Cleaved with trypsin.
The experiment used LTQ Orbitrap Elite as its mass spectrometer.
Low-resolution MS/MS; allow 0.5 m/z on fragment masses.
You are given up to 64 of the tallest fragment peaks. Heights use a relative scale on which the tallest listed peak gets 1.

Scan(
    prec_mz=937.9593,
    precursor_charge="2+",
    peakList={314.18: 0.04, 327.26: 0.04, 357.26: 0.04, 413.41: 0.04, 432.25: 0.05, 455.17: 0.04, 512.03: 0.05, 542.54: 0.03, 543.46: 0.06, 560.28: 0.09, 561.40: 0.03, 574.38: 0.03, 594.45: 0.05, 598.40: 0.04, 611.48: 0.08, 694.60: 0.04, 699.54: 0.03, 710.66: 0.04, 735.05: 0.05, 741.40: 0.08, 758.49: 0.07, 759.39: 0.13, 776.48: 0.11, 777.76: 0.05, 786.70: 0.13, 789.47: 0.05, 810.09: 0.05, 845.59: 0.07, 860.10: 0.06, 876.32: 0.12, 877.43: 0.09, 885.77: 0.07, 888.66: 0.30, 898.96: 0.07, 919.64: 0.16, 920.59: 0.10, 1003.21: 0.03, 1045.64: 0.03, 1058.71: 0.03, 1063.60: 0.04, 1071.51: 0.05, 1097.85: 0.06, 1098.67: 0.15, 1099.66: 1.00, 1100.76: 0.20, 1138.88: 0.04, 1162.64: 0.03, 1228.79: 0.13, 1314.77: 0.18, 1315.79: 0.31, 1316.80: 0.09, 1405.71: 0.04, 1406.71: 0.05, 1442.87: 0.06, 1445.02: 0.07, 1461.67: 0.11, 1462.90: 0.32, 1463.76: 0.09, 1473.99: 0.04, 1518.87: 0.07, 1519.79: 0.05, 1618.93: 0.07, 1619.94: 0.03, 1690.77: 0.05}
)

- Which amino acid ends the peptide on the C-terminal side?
  R, arginine.

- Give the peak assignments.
  b4 314.18
y3 357.26
b5 413.41
b6-H2O 542.54
b6-NH3 543.46
b6 560.28
b6 13C 561.40
y6 598.40
y7 699.54
b8-H2O 758.49
b8-NH3 759.39
b8 776.48
y8 786.70
y16²⁺ 810.09
y11 1099.66
y11 13C 1100.76
y12 1228.79
y13 1315.79
y13 13C 1316.80
b15 1405.71
b15 13C 1406.71
y14 1462.90
y14 13C 1463.76
b16 1518.87
b16 13C 1519.79
y16 1618.93
b17 1619.94

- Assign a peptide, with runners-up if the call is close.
  1) NAAGVFSEPSESTGAITAR(+10) (almost certain)

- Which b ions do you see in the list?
  b4, b5, b6, b8, b15, b16 and b17.

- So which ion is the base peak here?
  m/z: 1099.66 | Ion: y11 | Description: the last 11 residues (PSESTGAITAR), charge 1+

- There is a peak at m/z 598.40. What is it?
  Peak m/z 598.40 -> y6: the last 6 residues (GAITAR), charge 1+.